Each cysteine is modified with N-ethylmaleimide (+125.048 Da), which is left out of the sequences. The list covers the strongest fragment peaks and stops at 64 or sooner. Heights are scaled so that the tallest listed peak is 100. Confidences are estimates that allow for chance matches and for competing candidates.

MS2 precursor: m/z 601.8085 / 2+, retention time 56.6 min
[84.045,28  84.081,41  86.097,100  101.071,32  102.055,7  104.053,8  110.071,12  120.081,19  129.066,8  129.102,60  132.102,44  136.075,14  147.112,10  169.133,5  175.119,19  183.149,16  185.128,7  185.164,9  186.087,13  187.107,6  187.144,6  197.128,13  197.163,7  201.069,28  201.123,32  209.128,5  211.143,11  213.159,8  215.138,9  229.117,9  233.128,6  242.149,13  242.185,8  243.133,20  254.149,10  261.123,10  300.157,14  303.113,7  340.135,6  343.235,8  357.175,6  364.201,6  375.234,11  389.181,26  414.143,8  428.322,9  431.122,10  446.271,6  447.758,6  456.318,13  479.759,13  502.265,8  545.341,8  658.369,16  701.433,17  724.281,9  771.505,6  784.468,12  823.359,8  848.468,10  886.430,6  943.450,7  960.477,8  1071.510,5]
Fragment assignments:
mz,ion
86.097,L/I immonium
132.102,y1+
84.081,K-NH3 immonium
101.071,Q immonium
84.045,Q-NH3 immonium
243.133,y2-NH3+
658.369,b6+
300.157,y3-NH3+
242.149,y2-H2O+
456.318,b4+
431.122,internal SDC
428.322,a4+
343.235,b3+
414.143,internal CGQ
242.185,b2+
943.450,b8+
886.430,b7+
1071.510,b9+
Sequence: KITISDCGQL
ID confidence: confident, 99%
Other candidates: none
Chemical formula: C51H87N13O18S | Error: +1.0 ppm | Cleavages seen: 7 of 9 | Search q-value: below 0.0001 | Observed mass: 1201.602 Da

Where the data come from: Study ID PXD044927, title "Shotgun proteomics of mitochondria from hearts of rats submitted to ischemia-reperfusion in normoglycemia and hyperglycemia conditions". Organism(s): Rattus norvegicus. Conditions of this sample: material: cardiac mitochondria; treatment: ex vivo ischemia-reperfusion; medium: hyperglycemic Krebs-Henseleit buffer. Proteolysis was carried out with trypsin. For these measurements the instrument was Q Exactive HF.